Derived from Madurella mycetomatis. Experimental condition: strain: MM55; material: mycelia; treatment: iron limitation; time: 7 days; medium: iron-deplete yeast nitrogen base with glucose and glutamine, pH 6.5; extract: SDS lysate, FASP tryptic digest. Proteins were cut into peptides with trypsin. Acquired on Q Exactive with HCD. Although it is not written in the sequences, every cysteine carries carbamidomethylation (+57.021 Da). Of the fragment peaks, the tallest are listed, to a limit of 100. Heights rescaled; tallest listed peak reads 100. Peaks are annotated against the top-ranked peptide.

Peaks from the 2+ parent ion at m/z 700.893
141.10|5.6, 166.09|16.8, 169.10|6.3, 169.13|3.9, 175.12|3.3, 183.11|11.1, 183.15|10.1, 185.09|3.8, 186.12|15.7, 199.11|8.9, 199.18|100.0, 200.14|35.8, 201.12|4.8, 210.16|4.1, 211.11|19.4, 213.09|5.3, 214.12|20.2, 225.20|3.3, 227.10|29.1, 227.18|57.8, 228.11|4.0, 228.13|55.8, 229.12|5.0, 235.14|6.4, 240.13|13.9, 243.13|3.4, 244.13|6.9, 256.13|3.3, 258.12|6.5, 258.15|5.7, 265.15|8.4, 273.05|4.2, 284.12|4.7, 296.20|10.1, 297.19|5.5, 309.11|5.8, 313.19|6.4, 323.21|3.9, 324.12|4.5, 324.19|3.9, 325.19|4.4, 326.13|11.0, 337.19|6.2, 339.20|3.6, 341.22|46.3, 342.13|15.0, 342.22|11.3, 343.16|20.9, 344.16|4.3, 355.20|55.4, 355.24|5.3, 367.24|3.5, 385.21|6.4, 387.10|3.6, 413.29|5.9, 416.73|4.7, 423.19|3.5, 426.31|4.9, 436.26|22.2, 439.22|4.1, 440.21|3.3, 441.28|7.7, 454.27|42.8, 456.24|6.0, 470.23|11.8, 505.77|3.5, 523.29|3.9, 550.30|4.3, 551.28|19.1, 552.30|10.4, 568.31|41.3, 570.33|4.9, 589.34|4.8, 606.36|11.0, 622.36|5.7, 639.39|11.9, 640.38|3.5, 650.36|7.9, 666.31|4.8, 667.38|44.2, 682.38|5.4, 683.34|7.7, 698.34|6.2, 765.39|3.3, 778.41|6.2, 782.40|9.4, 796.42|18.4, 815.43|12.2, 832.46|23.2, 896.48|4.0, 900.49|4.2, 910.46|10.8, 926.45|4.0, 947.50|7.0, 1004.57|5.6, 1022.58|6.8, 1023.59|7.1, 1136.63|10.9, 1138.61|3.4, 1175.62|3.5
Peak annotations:
m/z 166.09: y1 +F
m/z 265.15: y2 +V
m/z 606.36: y5 +KVN
m/z 832.46: y7 +PE
m/z 416.73: y7^2
m/z 947.50: y8 +D
m/z 227.18: b2 +LL
m/z 341.22: b3 +N
m/z 1022.58: b9
m/z 1136.63: b10 +N
m/z 589.34: y5-NH3
m/z 815.43: y7-NH3
m/z 323.21: b3-H2O
m/z 324.19: b3-NH3
m/z 552.30: b5-NH3
m/z 778.41: b7-NH3
m/z 1004.57: b9-H2O
m/z 199.18: a2
m/z 313.19: internal-VNV
m/z 324.12: internal-DPE-H2O
m/z 337.19: internal-PEK-H2O
m/z 342.13: internal-DPE
m/z 343.16: internal-NLD
m/z 355.20: internal-PEK
m/z 440.21: internal-NLDP
m/z 441.28: internal-KVNV
m/z 454.27: internal-PEKV
m/z 456.24: internal-LNLD
m/z 470.23: internal-DPEK
m/z 568.31: internal-PEKVN
m/z 667.38: internal-PEKVNV
m/z 1023.59: b9 isotope
Best candidate: LLNLDPEKVNVF [0.99]
Modifications: none
Chemical formula: C65H105N15O19
Monoisotopic mass: 1399.7711 Da
From protein: acetyl-CoA C-acetyltransferase (MMYC01_206671, A0A175VQU5)
Protein positions: 335-346
Species: Madurella mycetomatis
Cleavage: one end was not made by the enzyme